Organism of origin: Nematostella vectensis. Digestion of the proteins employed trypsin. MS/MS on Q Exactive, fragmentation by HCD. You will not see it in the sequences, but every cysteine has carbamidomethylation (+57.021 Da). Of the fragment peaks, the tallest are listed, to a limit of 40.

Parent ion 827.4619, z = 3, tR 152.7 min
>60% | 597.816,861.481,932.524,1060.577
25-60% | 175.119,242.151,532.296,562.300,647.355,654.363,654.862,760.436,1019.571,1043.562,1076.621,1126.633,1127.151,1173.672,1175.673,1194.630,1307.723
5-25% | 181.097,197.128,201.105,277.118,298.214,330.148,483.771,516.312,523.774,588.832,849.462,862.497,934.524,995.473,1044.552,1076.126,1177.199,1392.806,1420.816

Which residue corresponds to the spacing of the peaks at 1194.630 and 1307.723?
A gap of 113.093 fits leucine or isoleucine (L/I), residue mass 113.084.

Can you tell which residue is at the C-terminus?
It is arginine (R).

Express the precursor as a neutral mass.
(m/z − 1.00728) × 3 = 2479.364 Da.

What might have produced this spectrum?
1) MPTLADRPQLAIIQATIMEVLR | high, 99%

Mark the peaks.
y(1)	175.119
y(4)	516.312
y(5)	647.355
y(6)	760.436
y(7)	861.481
y(8)	932.524
y(9)	1060.577
y(10)	1173.672
y(18)++	1019.571
y(19)++	1076.126
y(20)++	1126.633
b(3)	330.148
b(10)++	562.300
b(11)	1194.630
b(11)++	597.816
b(12)	1307.723
b(12)++	654.363
b(13)	1420.816
y(9)-NH3	1043.562
a(2)	201.105
a(13)	1392.806
int. QL	242.151
int. LAI	298.214
b(12)++ 13C	654.862

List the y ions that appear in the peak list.
y1, y4, y5, y6, y7, y8, y9, y10, y18, y19 and y20.